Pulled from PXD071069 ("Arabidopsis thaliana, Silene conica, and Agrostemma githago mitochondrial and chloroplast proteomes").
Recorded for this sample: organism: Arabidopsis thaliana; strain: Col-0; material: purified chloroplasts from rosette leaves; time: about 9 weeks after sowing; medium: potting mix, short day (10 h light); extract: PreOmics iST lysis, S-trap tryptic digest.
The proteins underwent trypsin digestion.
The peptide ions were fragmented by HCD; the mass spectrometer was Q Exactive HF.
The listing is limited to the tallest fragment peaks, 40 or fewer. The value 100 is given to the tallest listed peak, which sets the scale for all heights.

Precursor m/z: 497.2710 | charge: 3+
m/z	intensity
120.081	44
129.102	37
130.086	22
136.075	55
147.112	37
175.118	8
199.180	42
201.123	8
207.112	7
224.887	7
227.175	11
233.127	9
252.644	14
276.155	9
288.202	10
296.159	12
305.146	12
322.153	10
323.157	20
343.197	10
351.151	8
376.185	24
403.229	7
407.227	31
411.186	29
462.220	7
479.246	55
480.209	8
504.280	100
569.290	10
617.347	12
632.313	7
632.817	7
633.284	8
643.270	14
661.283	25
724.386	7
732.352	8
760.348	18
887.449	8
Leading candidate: LLPPTDSYVPPYK, probability 99%
Modified residues: none; Elemental formula: C72H108N14O20; Error: +3.2 ppm; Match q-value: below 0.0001; Residues the ladder does not order: P3-S7, P11-Y12
Assigned peaks: y1-H2O 129.102 | y1-NH3 130.086 | imm. Y 136.075 | y1 147.112 | a2 199.180 | b2 227.175 | y4++ 252.644 | internal-PPT 296.159 | y3 407.227 | internal-PPTD 411.186 | y4 504.280 | y11++ 632.313 | y11++ M+1 632.817 | internal-PPTDSY 661.283 | b7 724.386 | b8 887.449